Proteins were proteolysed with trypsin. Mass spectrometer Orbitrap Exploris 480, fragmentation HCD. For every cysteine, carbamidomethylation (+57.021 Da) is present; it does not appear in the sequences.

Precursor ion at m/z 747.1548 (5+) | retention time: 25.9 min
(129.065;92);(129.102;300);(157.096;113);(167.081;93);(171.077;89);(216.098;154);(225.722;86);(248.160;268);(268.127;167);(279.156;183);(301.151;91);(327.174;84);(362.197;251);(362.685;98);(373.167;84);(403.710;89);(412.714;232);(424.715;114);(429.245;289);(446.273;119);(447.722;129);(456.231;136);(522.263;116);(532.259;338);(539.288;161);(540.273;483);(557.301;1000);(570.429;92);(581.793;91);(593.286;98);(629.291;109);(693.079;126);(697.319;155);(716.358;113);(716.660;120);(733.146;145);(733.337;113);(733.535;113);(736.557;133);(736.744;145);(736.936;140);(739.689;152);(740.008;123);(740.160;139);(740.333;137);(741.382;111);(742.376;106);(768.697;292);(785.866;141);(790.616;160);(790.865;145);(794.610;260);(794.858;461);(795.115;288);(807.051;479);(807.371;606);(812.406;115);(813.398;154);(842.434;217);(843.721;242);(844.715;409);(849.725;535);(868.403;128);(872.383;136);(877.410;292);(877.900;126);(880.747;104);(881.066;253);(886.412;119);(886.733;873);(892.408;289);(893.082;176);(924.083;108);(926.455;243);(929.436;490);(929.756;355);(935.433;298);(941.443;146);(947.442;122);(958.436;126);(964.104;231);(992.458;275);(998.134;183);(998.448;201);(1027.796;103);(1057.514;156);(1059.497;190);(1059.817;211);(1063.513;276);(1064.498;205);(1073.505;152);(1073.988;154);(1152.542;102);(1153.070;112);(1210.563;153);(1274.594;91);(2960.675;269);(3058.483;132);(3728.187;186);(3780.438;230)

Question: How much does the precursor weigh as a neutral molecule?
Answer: A neutral mass of 3730.738 Da follows from (m/z − 1.00728) × 5.

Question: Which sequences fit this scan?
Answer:
1) KSNVQPSTSQQQDSAYTKEEMTTVHNTYSVNTK (very high)

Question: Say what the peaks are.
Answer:
| m/z | ion |
|---|---|
| 248.160 | y2 |
| 362.197 | y3 |
| 812.406 | y7 |
| 926.455 | y8 |
| 1063.513 | y9 |
| 532.259 | y9(2+) |
| 581.793 | y10(2+) |
| 877.410 | y15(2+) |
| 941.443 | y16(2+) |
| 1073.505 | y18(2+) |
| 739.689 | y19(3+) |
| 1152.542 | y20(2+) |
| 768.697 | y20(3+) |
| 849.725 | y22(3+) |
| 892.408 | y23(3+) |
| 964.104 | y25(3+) |
| 429.245 | b4 |
| 557.301 | b5 |
| 279.156 | b5(2+) |
| 741.382 | b7 |
| 842.434 | b8 |
| 1057.514 | b10 |
| 593.286 | b11(2+) |
| 129.102 | y1-18 |
| 868.403 | y15-18(2+) |
| 1064.498 | y18-18(2+) |
| 539.288 | b5-18 |
| 540.273 | b5-17 |
| 362.685 | b7-17(2+) |
| 412.714 | b8-18(2+) |
| 456.231 | b9-18(2+) |
| 301.151 | SNV internal |
| 373.167 | PSTS internal |
| 629.291 | PSTSQQ internal |

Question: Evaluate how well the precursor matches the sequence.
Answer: Calculated m/z: 747.1549; error: -0.1 ppm.

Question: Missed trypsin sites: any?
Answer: The enzyme failed to cut after K1 and K18, giving a count of 2.

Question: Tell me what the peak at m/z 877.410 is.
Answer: m/z 877.410 is assigned as y15(2+), that is, the last 15 residues (EEMTTVHNTYSVNTK), charge 2+.

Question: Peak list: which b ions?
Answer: b4, b5, b7, b8, b10 and b11.